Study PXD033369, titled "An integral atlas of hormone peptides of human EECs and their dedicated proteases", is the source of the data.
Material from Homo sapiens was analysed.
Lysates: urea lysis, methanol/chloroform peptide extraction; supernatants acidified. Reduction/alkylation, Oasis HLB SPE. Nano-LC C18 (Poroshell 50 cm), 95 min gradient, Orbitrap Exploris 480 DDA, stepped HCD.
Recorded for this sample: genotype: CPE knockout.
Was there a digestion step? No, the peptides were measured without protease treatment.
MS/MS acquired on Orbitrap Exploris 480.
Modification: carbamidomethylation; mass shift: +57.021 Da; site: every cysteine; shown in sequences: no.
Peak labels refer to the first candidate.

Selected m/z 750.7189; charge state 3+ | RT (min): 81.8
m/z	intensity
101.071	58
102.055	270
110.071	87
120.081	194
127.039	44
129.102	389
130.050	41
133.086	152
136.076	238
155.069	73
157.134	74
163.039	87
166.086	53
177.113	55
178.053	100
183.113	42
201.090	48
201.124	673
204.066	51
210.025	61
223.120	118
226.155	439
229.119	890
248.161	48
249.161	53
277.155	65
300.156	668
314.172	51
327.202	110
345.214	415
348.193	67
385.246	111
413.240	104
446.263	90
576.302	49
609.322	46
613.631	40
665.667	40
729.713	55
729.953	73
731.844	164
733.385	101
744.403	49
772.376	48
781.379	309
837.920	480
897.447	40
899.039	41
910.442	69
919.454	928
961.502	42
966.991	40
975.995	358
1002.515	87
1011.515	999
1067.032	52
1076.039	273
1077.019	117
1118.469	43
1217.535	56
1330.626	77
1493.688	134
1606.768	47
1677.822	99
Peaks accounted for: 248.161 y2 +KT | 345.214 y3 +P | 446.263 y4 +T | 609.322 y5 +Y | 731.844 y12(2+) | 781.379 y13(2+) +V | 837.920 y14(2+) +L | 919.454 y15(2+) +Y | 975.995 y16(2+) +L | 1011.515 y17(2+) +A | 1076.039 y18(2+) +E | 229.119 b2 +VE | 300.156 b3 +A | 413.240 b4 +L | 576.302 b5 +Y | 102.055 y1-H2O | 327.202 y3-H2O | 772.376 y13-H2O(2+) | 910.442 y15-H2O(2+) | 966.991 y16-H2O(2+) | 1002.515 y17-H2O(2+) | 1067.032 y18-H2O(2+) | 201.124 a2 | 385.246 a4 | 226.155 internal PK | 249.161 internal LY-CO | 277.155 internal LY | 314.172 internal EAL | 348.193 internal ALY | 120.081 immonium F | 136.076 immonium Y
Candidate peptides:
1. VEALYLVCGERGFFYTPKT, confident
Elemental formula: C105H156N24O29S
Bonds covered: 11 of 18
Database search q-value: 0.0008
Residues the ladder does not order: C8-F14, K18-T19